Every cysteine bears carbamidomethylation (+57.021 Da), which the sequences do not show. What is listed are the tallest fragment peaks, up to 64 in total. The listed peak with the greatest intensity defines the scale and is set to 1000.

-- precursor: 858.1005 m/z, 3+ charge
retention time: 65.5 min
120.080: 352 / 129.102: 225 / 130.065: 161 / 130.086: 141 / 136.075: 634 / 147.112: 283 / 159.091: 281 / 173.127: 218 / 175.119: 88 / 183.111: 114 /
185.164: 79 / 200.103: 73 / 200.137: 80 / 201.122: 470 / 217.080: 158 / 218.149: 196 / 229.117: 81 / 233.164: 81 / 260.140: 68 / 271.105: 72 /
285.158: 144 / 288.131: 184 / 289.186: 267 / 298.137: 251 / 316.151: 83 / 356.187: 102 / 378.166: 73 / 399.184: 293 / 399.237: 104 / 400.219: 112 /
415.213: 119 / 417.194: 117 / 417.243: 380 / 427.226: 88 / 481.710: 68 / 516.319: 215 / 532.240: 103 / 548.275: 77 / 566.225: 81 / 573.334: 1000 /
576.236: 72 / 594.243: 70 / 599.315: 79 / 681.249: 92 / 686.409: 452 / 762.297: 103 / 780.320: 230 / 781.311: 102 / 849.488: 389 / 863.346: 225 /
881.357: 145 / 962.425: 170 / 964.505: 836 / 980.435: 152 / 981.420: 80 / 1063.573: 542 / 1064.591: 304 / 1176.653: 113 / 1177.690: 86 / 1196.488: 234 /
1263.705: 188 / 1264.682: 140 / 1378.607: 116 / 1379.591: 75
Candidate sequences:
#1 WTYDDVTVTDISLVDYIGVQAAK [99%]
Mods: none | Formula: C117H178N26O39 | Intensity explained: 75% | Bonds covered: 19 of 22 | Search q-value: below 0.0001 | Organism: Arabidopsis thaliana | Order taken from the database: W1-T2, Y3-D4, T9-D10
Assigned peaks:
129.102 → y1-H2O
130.086 → y1-NH3
136.075 → Imm-Y
147.112 → y1
159.091 → Imm-W
200.103 → int. QA
200.137 → y2-H2O
201.122 → y2-NH3
217.080 → int. TD
218.149 → y2
229.117 → int. DI
260.140 → a2
288.131 → b2
289.186 → y3
298.137 → int. DVT-H2O
316.151 → int. DVT
378.166 → int. VDY
399.237 → y4-H2O
400.219 → y4-NH3
417.194 → int. TVTD
417.243 → y4
516.319 → y5
566.225 → b4
573.334 → y6
681.249 → b5
686.409 → y7
762.297 → b6-H2O
780.320 → b6
849.488 → y8
863.346 → b7-H2O
881.357 → b7
962.425 → b8-H2O
964.505 → y9
980.435 → b8
1063.573 → y10
1176.653 → y11
1196.488 → b10
1263.705 → y12
1378.607 → b12-H2O

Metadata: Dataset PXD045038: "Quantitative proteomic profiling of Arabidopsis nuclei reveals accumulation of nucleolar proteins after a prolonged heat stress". Organism: Arabidopsis thaliana. Conditions of this sample: strain: Col-0; material: seedling nuclei; time: 15-day-old seedlings; medium: MS medium with 1% sucrose; extract: nuclear protein extract. Proteolysis was carried out with trypsin. Note that the instrument was Q Exactive Plus.